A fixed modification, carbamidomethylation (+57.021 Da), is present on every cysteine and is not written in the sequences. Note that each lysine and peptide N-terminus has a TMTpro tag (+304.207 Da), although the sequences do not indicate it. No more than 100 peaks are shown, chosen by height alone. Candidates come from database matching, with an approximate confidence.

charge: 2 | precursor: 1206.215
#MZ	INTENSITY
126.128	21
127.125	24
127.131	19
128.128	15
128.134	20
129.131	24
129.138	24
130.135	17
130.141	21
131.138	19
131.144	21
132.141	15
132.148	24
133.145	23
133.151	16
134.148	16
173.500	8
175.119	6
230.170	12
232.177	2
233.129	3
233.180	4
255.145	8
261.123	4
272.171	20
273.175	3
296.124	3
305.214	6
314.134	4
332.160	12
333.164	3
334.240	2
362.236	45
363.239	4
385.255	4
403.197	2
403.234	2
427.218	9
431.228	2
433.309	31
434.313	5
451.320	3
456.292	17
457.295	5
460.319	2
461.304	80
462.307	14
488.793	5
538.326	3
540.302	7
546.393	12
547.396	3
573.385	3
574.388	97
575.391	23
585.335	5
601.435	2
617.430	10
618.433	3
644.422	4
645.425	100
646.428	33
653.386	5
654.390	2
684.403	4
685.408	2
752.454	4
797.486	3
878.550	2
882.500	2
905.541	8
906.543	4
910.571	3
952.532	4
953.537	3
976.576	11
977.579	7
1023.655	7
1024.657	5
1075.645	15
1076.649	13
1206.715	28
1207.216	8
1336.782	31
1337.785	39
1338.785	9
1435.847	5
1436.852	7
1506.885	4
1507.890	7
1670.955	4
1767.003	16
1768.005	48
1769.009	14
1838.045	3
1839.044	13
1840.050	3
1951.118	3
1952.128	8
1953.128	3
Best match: GVLAPYAVPSELLLVEAIPR
Posterior probability: 0.99
Next best: none
Elemental formula: C107[13C]7H188N24[15N]2O30
Calculated monoisotopic mass: 2410.4160 Da
Bond coverage: 16 of 19
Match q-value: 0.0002
Protein match: Acyl-CoA synthetase family member 3 (Acsf3, D3ZUX7)
Residues: 620-639
Observed mass: 2410.415 Da
Order not shown by the fragments: P5-Y6, P9-E11
Peak assignments:
| m/z | ion |
|---|---|
| 126.128 | reporter ion |
| 127.125 | reporter ion |
| 127.131 | reporter ion |
| 128.128 | reporter ion |
| 128.134 | reporter ion |
| 129.131 | reporter ion |
| 129.138 | reporter ion |
| 130.135 | reporter ion |
| 130.141 | reporter ion |
| 131.138 | reporter ion |
| 131.144 | reporter ion |
| 132.141 | reporter ion |
| 132.148 | reporter ion |
| 133.145 | reporter ion |
| 133.151 | reporter ion |
| 134.148 | reporter ion |
| 175.119 | y(1) |
| 233.129 | internal PY-CO |
| 255.145 | y(2)-NH3 |
| 261.123 | internal PY |
| 272.171 | y(2) |
| 273.175 | y(2) isotope |
| 296.124 | internal PSE-H2O |
| 305.214 | whole tag |
| 314.134 | internal PSE |
| 332.160 | internal APY |
| 333.164 | internal APY isotope |
| 334.240 | a(1) |
| 362.236 | b(1) |
| 363.239 | b(1) isotope |
| 385.255 | y(3) |
| 403.197 | internal APYA |
| 427.218 | internal PSEL |
| 431.228 | internal PYAV |
| 433.309 | a(2) |
| 434.313 | a(2) isotope |
| 456.292 | y(4) |
| 457.295 | y(4) isotope |
| 461.304 | b(2) |
| 462.307 | b(2) isotope |
| 540.302 | internal PSELL |
| 546.393 | a(3) |
| 547.396 | a(3) isotope |
| 574.388 | b(3) |
| 575.391 | b(3) isotope |
| 585.335 | y(5) |
| 617.430 | a(4) |
| 618.433 | a(4) isotope |
| 645.425 | b(4) |
| 646.428 | b(4) isotope |
| 653.386 | internal PSELLL |
| 654.390 | internal PSELLL isotope |
| 684.403 | y(6) |
| 685.408 | y(6) isotope |
| 797.486 | y(7) |
| 905.541 | b(6) |
| 906.543 | b(6) isotope |
| 910.571 | y(8) |
| 976.576 | b(7) |
| 977.579 | b(7) isotope |
| 1023.655 | y(9) |
| 1024.657 | y(9) isotope |
| 1075.645 | b(8) |
| 1076.649 | b(8) isotope |
| 1336.782 | y(12) |
| 1337.785 | y(12) isotope |
| 1338.785 | y(12) 2nd isotope |
| 1435.847 | y(13) |
| 1436.852 | y(13) isotope |
| 1506.885 | y(14) |
| 1767.003 | y(16) |
| 1838.045 | y(17) |
| 1951.118 | y(18) |

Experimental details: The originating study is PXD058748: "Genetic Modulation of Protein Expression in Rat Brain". Source species: Rattus norvegicus. The protease here was trypsin. Instrument = Orbitrap Fusion; fragmentation = HCD.